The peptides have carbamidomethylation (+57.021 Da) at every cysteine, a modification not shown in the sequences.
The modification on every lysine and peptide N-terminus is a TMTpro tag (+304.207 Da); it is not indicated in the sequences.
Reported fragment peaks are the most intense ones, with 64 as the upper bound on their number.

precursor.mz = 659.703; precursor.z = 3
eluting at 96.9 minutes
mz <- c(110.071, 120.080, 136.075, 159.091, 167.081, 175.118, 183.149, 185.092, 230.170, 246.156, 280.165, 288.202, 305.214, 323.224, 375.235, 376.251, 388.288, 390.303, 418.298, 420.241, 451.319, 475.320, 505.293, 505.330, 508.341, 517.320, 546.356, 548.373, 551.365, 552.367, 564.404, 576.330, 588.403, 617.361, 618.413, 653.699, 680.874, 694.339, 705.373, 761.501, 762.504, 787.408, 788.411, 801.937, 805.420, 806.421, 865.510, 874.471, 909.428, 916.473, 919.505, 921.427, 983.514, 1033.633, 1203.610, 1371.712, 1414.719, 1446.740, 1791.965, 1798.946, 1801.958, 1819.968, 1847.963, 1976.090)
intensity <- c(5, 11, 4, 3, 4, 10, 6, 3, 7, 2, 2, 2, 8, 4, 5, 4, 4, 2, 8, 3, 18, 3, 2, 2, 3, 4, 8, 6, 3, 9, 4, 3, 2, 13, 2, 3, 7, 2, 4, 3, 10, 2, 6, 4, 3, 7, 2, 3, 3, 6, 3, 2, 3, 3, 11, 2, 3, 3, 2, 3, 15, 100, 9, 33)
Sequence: no peptide assigned
Precursor neutral mass: 1976.087 Da

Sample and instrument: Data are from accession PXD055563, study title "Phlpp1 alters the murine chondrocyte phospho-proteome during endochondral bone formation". Taxonomy: Mus musculus. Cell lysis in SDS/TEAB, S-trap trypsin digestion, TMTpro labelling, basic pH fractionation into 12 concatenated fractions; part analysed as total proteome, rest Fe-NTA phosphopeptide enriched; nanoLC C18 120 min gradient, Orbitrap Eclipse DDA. The protease here was trypsin.